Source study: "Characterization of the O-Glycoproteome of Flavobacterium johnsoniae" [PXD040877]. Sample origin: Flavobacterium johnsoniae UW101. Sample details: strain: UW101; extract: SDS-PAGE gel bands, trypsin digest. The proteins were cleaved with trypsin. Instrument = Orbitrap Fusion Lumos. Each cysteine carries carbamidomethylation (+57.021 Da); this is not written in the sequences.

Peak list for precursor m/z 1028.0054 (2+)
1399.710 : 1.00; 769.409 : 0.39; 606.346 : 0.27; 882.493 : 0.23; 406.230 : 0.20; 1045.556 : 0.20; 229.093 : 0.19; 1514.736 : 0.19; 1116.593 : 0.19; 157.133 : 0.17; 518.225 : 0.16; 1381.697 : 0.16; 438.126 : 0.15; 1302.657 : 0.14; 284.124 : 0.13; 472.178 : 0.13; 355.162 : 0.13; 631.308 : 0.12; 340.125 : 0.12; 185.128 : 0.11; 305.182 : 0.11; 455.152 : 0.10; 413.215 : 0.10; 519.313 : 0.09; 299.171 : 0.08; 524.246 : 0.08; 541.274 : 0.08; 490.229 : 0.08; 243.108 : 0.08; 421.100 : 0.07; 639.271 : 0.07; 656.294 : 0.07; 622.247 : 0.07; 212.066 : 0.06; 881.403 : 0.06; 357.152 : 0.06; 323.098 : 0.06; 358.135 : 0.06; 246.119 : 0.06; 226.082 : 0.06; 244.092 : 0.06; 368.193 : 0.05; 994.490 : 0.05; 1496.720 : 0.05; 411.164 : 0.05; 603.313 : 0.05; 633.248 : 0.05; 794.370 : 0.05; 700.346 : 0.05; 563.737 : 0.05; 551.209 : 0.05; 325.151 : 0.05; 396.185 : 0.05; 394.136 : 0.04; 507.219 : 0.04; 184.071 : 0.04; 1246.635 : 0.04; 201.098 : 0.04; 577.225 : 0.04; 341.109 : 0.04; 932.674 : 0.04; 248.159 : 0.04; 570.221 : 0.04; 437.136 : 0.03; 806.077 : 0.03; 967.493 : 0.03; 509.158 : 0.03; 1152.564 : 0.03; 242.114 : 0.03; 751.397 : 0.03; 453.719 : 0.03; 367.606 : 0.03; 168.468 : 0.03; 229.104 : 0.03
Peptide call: AINNQDPGEAYIYSLTGTK
Match confidence: almost certain, 99%
Modified residues: none
Elemental formula: C90H139N23O32
Theoretical neutral mass: 2053.9956 Da
Precursor error: +0.3 ppm
Share of listed intensity explained: 72%
Protein: Hypothetical lipoprotein (Fjoh_0092, A5FNU6)
Protein positions: 320-338
Peptide ends: one end was not made by the enzyme
Order not shown by the fragments: A1-I2, G8-E9, T18-K19
Marked peaks: 157.133 a2; 185.128 b2; 201.098 internal NN-CO; 229.093 internal NN; 243.108 internal NQ; 244.092 internal QD; 248.159 y2; 284.124 internal PGE; 299.171 b3; 305.182 y3; 355.162 internal PGEA; 357.152 internal NNQ; 358.135 internal NQD; 396.185 b4-NH3; 406.230 y4; 413.215 b4; 472.178 internal NNQD; 518.225 internal PGEAY; 519.313 y5; 524.246 b5-NH3; 541.274 b5; 606.346 y6; 631.308 internal PGEAYI; 639.271 b6-NH3; 656.294 b6; 751.397 y7-H2O; 769.409 y7; 882.493 y8; 1045.556 y9; 1116.593 y10; 1302.657 y12; 1381.697 y13-H2O; 1399.710 y13; 1496.720 y14-H2O; 1514.736 y14